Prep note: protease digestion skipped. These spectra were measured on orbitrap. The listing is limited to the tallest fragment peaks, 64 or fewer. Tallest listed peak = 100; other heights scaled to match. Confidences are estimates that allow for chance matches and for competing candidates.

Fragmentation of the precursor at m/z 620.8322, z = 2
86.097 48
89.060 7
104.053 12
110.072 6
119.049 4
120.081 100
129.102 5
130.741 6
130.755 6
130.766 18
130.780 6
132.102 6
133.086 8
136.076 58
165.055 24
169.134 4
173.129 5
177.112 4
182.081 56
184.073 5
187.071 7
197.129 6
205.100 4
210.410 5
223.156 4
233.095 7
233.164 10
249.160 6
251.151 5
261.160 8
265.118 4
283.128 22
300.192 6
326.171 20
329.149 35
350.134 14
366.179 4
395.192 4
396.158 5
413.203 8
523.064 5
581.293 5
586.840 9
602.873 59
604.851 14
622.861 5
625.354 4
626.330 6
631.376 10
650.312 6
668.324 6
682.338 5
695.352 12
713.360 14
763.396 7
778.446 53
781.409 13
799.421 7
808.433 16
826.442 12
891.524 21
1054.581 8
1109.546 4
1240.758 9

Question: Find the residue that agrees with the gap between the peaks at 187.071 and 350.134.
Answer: Observed 163.063, residue mass 163.063, matched to tyrosine (Y).

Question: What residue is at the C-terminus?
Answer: Leucine or isoleucine (L/I)

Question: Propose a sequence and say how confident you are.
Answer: GEYLFERLTL (firm)

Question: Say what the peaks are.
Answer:
* 132.102 = y1
* 631.376 = y5
* 778.446 = y6
* 891.524 = y7
* 1054.581 = y8
* 187.071 = b2
* 350.134 = b3
* 86.097 = L/I immonium
* 120.081 = F immonium
* 136.076 = Y immonium
Probable second peptide in the scan: HLDFISIMTY/2 at m/z 620.31, with y1 182.081, b2 251.151, y2 283.128, b3 366.179, b5 626.330, b6 713.360, b7 826.442